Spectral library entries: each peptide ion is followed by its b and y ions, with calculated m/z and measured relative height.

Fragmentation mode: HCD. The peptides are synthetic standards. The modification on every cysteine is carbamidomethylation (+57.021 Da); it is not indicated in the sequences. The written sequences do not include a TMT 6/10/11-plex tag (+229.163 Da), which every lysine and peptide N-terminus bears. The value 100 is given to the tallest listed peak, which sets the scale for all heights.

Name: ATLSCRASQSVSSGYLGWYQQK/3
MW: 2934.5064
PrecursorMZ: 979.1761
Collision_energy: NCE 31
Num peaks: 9
376.276 50 y1
504.334 50 y2
632.393 50 y3
795.456 100 y4
811.412 50 b14++
892.944 100 b15++
949.486 100 b16++
977.996 100 b17++
1038.557 100 y6

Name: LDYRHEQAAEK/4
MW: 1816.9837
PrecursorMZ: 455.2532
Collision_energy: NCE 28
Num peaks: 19
253.163 2 y2++
288.681 5 y3++
324.200 2 y4++
348.521 4 b6+++
376.276 52 y1
389.226 3 b4++
391.207 91 b7+++
414.886 100 b8+++
438.565 44 b9+++
457.756 16 b5++
481.579 14 b10+++
505.318 77 y2
522.277 20 b6++
576.355 33 y3
586.307 28 b7++
599.331 1 y8++
621.825 36 b8++
647.393 12 y4
657.344 17 b9++

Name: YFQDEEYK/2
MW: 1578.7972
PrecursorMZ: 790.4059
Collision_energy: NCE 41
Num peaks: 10
376.276 58 y1
393.234 100 b1
539.339 43 y2
540.302 28 b2
668.382 31 y3
783.387 57 b4
797.424 30 y4
912.451 32 y5
1041.473 17 b6
1187.578 11 y7

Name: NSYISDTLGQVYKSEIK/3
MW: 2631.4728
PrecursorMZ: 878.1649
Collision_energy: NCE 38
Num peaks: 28
344.213 42 b1
376.276 100 y1
431.245 41 b2
489.360 44 y2
531.850 12 y5++
594.308 65 b3
613.381 36 y6++
618.402 15 y3
662.916 21 y7++
705.434 60 y4
707.393 53 b4
726.945 10 y8++
755.456 27 y9++
794.425 15 b5
811.998 12 y10++
862.522 46 y11++
909.452 63 b6
920.035 7 y12++
963.551 25 y13++
964.530 26 b13++
1008.046 10 b14++
1010.499 29 b7
1020.093 8 y14++
1062.692 17 y5
1072.567 21 b15++
1101.625 9 y15++
1225.756 18 y6
1308.663 18 b10

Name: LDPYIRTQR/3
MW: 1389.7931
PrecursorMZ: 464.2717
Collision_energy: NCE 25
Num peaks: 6
175.119 1 y1
458.281 50 b2
467.267 100 y7++
555.334 1 b3
608.848 1 b8++
718.397 1 b4

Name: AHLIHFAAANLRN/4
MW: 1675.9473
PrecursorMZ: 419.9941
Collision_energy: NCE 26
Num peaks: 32
133.061 2 y1
201.627 2 y3++
219.637 4 b2++
258.648 2 y4++
267.836 3 b5+++
276.179 1 b3++
289.162 11 y2
294.167 2 y5++
301.207 2 b1
316.859 24 b6+++
332.721 1 b4++
340.538 34 b7+++
364.217 18 b8+++
401.250 100 b5++
402.246 29 y3
425.910 2 b10+++
438.266 7 b2
474.784 37 b6++
507.267 2 y9++
510.303 50 b7++
515.639 2 b12+++
516.289 39 y4
545.822 51 b8++
551.350 6 b3
563.809 1 y10++
581.340 13 b9++
587.326 20 y5
638.362 6 b10++
658.363 22 y6
664.434 17 b4
729.400 4 y7
801.493 1 b5

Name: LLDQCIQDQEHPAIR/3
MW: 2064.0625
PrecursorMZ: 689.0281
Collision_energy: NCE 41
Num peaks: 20
175.119 36 y1
228.650 1 y4++
288.203 6 y2
297.180 4 y5++
343.254 41 b1
359.240 8 y3
456.338 18 b2
571.365 100 b3
593.352 35 y5
699.424 54 b4
722.394 12 y6
850.453 20 y7
859.455 34 b5
965.480 15 y8
972.539 6 b6
1093.538 13 y9
1100.597 2 b7
1206.623 3 y10
1215.624 3 b8
1343.683 1 b9

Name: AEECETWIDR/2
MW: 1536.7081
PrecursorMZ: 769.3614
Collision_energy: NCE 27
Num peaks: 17
175.119 100 y1
290.146 6 y2
301.207 16 b1
403.230 4 y3
430.250 17 b2
589.309 3 y4
690.357 18 y5
719.323 6 b4
819.400 3 y6
848.366 17 b5
949.413 17 b6
979.430 5 y7
1108.473 6 y8
1135.493 7 b7
1237.515 6 y9
1248.577 4 b8
1363.604 18 b9